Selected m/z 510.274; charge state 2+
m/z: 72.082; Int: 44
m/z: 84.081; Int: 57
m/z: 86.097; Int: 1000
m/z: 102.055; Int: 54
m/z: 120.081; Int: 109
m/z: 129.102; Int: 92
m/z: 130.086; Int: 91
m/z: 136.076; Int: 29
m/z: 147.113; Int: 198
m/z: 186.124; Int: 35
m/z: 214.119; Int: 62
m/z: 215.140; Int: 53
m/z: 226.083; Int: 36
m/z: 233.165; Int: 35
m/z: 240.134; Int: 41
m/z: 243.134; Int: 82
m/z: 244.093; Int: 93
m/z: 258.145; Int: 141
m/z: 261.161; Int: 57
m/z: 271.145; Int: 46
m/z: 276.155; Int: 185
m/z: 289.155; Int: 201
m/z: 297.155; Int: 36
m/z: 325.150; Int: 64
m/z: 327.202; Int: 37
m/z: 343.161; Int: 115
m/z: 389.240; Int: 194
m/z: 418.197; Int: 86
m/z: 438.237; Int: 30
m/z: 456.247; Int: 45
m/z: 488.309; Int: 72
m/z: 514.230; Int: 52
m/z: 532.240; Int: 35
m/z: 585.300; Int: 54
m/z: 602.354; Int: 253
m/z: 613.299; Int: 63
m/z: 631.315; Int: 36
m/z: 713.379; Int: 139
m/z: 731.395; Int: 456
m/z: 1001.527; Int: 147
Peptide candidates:
  [Formyl]-FLENVLEK (0.70)
  other (0.30)
Assigned peaks:
  72.082 imm. V
  84.081 imm. K-NH3
  86.097 imm. L/I
  102.055 imm. E
  120.081 imm. F
  129.102 y1-H2O
  130.086 y1-NH3
  147.113 y1
  186.124 internal NV-CO
  214.119 internal NV
  215.140 internal LE-CO
  226.083 internal EN-H2O
  243.134 internal LE
  244.093 internal EN
  258.145 y2-H2O
  261.161 a2
  271.145 b2-H2O
  276.155 y2
  289.155 b2
  325.150 internal ENV-H2O
  327.202 internal NVL
  343.161 internal ENV
  389.240 y3
  418.197 b3
  456.247 internal LENV
  488.309 y4
  514.230 b4-H2O
  532.240 b4
  602.354 y5
  613.299 b5-H2O
  631.315 b5
  713.379 y6-H2O
  731.395 y6

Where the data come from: The origin of the sample is Sordaria macrospora. The study asks which proteins interact with the putative nucleoporin POM33 in Sordaria macrospora, and whether it anchors the STRIPAK complex. TagRFP-T pulldowns from a POM33-TagRFP-T complemented deletion strain were compared with a free TagRFP-T control strain, with three biological replicates in two independent experiments, followed by label-free quantification. Experimental condition: material: mycelium; medium: biomalt maize medium (BMM), liquid; time: 3 days growth; extract: anti-TagRFP-T pulldown, in-gel tryptic digest. The proteins underwent trypsin digestion. What were the spectra measured on? Q Exactive HF. Fragments with a clear isotope pattern were recalculated as singly charged ions.